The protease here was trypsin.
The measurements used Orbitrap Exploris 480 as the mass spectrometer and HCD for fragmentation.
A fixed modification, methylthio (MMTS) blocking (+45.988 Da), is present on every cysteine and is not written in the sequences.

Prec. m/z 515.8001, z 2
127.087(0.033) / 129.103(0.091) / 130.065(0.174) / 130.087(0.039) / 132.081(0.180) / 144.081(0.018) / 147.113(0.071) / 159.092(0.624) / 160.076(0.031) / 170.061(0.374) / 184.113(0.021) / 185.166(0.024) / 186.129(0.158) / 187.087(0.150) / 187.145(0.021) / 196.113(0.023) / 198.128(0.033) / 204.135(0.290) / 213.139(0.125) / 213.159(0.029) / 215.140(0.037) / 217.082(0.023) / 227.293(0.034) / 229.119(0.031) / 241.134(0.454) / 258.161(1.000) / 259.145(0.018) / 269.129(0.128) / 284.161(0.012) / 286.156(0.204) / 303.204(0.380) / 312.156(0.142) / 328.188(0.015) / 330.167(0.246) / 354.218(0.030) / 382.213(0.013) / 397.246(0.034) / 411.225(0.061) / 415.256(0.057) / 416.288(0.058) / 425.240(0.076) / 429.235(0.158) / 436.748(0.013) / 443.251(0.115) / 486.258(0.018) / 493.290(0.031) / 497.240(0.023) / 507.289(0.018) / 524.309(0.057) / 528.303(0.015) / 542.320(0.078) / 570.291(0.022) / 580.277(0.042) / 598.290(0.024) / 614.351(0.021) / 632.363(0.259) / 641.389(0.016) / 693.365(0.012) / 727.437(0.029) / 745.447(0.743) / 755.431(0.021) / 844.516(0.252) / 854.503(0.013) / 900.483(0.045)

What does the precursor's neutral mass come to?
Take the m/z, subtract 1.00728, multiply what remains by 2, and you get 1029.586 Da.

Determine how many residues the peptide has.
The peptide is 9 residues long.

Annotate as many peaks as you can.
147.11: y1 +K, 204.14: y2 +G, 303.20: y3 +V, 416.29: y4 +I, 632.36: y6 +DT, 745.45: y7 +I, 844.52: y8 +V, 286.16: b2 +WV, 129.10: y1-H2O, 130.09: y1-NH3, 614.35: y6-H2O, 727.44: y7-H2O, 258.16: a2, 507.29: prec-NH3++, 185.17: internal VI-CO, 187.15: internal TI-CO, 213.16: internal VI, 215.14: internal TI, 217.08: internal DT, 229.12: internal ID, 312.16: internal IDT-H2O, 328.19: internal VID, 330.17: internal IDT, 429.24: internal VIDT, 443.25: internal IDTI, 159.09: immonium W

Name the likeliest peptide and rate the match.
WVIDTIVGK
Certainty: secure
Runners-up: n/a

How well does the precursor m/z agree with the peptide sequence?
theoretical_mz=515.8002; error=-0.2 ppm.

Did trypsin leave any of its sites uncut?
No.

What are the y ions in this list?
y1, y2, y3, y4, y6, y7 and y8.

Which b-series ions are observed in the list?
b2.